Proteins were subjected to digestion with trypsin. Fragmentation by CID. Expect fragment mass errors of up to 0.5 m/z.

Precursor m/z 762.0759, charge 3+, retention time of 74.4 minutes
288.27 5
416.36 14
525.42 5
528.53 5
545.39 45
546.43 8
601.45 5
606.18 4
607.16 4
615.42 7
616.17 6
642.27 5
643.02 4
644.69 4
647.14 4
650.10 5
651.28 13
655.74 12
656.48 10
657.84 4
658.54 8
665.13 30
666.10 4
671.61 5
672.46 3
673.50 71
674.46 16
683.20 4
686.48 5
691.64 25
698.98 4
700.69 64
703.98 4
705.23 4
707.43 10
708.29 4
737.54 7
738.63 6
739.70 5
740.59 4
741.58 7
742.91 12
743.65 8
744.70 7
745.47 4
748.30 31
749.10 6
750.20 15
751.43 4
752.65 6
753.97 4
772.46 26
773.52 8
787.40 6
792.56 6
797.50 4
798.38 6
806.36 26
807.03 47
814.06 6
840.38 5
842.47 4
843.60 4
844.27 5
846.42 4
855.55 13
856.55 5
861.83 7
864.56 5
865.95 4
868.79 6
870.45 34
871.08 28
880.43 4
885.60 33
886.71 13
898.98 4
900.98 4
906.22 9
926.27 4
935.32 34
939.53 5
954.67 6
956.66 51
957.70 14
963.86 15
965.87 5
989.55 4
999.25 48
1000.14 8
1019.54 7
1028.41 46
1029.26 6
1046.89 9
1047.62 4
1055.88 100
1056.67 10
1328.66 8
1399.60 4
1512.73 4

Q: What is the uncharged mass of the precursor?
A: A neutral mass of 2283.206 Da follows from (m/z − 1.00728) × 3.

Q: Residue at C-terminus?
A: Arginine [R].

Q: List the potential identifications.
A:
1. TQEDAIDSQKLVAIVQEQLR | 0.99

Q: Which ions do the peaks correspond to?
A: {"1055.88": "b19++", "673.50": "y5", "700.69": "b13++", "956.66": "y8", "999.25": "b18++", "1028.41": "y18++", "545.39": "y4", "870.45": "b16++ or y15++", "935.32": "b17++", "885.60": "y7", "665.13": "b12++", "772.46": "y6", "806.36": "b15++", "691.64": "b13-H2O++", "674.46": "y5 M+1", "963.86": "y17++", "416.36": "y3", "957.70": "y8 M+1", "886.71": "y7 M+1", "1046.89": "b19-H2O++", "906.22": "y16++", "658.54": "b6", "1328.66": "b12", "546.43": "y4 M+1", "615.42": "b11++", "814.06": "y14++", "288.27": "y2", "842.47": "b8-H2O"}

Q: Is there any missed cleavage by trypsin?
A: Total missed: 1 (after K10).

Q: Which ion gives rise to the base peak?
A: m/z 1055.88 represents b19++, namely the first 19 residues (TQEDAIDSQKLVAIVQEQL), charge 2+.

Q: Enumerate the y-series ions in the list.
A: y2, y3, y4, y5, y6, y7, y8, y14, y16, y17 and y18.